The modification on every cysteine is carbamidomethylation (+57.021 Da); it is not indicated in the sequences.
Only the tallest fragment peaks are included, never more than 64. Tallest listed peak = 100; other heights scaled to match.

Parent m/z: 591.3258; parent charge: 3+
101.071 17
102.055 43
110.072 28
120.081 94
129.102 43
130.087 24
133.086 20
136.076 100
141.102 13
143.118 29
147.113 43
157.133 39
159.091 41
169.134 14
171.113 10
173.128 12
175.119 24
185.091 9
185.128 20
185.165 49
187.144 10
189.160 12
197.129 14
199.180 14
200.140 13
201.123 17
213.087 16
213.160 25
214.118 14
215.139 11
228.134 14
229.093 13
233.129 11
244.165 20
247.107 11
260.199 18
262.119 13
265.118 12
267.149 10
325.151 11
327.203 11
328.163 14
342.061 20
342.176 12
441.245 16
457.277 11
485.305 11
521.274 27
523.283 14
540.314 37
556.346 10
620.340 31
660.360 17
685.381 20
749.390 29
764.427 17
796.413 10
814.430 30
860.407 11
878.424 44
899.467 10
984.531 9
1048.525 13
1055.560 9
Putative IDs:
* LVVNNIAGIEEVNM(+15.99)IK 99%
Monoisotopic mass: 1770.9550 Da; Bonds covered: 9 of 15; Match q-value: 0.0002; Protein match: Transcription factor BTF3 homolog 4 (btf3l4, Q6PC91); Residues: 46-61; Species: Danio rerio; Precursor neutral mass: 1770.956 Da; Residues whose order the peaks leave open: L1-V2, V3-N5, I6-A7, G8-I9, N13-M14
Annotated peaks: imm E = 102.055, y1-H2O = 129.102, y1-NH3 = 130.087, y1 = 147.113, a2 = 185.165, b2 = 213.160, y2 = 260.199, internal VNN = 328.163, internal NNI = 342.176, internal VNNI = 441.245, y4-CH4SO = 457.277, y4 = 521.274, b5-NH3 = 523.283, b5 = 540.314, y5-CH4SO = 556.346, y5 = 620.340, y6 = 749.390, b8-NH3 = 764.427, y7-CH4SO = 814.430, y7-H2O = 860.407, y7 = 878.424, y9-CH4SO = 984.531, y9 = 1048.525

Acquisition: The specimen is from Danio rerio. Cleaved with trypsin. Measurements were performed with Q Exactive as the instrument. Fragment m/z values are singly charged equivalents where a charge could be assigned, and as recorded otherwise.